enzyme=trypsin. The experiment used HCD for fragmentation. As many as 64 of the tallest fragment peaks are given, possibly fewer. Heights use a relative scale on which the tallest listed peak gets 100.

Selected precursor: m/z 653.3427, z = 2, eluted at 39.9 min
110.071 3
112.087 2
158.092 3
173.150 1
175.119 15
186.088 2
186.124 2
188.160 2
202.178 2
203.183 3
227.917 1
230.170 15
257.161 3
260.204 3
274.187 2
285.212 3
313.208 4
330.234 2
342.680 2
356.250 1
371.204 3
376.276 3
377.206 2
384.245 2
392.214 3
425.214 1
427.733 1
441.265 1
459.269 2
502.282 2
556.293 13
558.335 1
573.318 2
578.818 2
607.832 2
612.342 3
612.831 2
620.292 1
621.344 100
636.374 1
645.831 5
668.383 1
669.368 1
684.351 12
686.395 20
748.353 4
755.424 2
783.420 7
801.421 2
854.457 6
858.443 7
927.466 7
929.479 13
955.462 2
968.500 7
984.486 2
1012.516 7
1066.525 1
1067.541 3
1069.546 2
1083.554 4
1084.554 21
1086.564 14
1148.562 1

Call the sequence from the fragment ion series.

The precursor at m/z 653.3427 with charge 2+ has a neutral mass of 1304.671 Da.

In the y series, reading runs from the C-terminus and begins at water plus a proton (19.018):
y1 175.119: +156.101 = R
y2 274.187: +99.068 = V
y4 459.269: +185.082 = a mass that would fit A + N, or G + Q
y5 558.335: +99.066 = V
y6 686.395: +128.060 = Q
y7 801.421: +115.026 = D
y8 858.443: +57.022 = G
y9 929.479: +71.036 = A
Delta mass, final y ion to intact peptide (MH+): 376.20 = M(+15.99) with the terminal +229.16

b-ion ladder, read starting at the N-terminus, from a single proton (1.007):
b1 377.206: +376.199 = M(+15.99) with the terminal +229.16
b(n) 620.292: +243.086 = a mass that would fit D + Q, or E + N, or G + W
b(n) 748.353: +128.061 = Q

So far the sequence reads (+229.16)-M(+15.99)AGDQV[185.082 Da]VR, with masses in place of the unread parts.

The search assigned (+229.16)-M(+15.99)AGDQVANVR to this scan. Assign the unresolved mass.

- AN: calculated 185.080, observed 185.082
Its calculated mass is 1304.671 Da, and the precursor gives 1304.671.

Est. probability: 0.99
Assigned peaks: 112.087 (imm(R-NH3)) | 158.092 (y1-NH3) | 175.119 (y1) | 230.170 (cleaved tag) | 257.161 (y2-NH3) | 274.187 (y2) | 371.204 (y3-NH3) | 377.206 (b1) | 384.245 (b2-CH4SO) | 441.265 (b3-CH4SO) | 459.269 (y4) | 556.293 (b4-CH4SO) | 558.335 (y5) | 620.292 (b4) | 621.344 (precursor-CH4SO(2+)) | 669.368 (y6-NH3) | 684.351 (b5-CH4SO) | 686.395 (y6) | 748.353 (b5) | 783.420 (b6-CH4SO) | 801.421 (y7) | 854.457 (b7-CH4SO) | 858.443 (y8) | 929.479 (y9) | 968.500 (b8-CH4SO)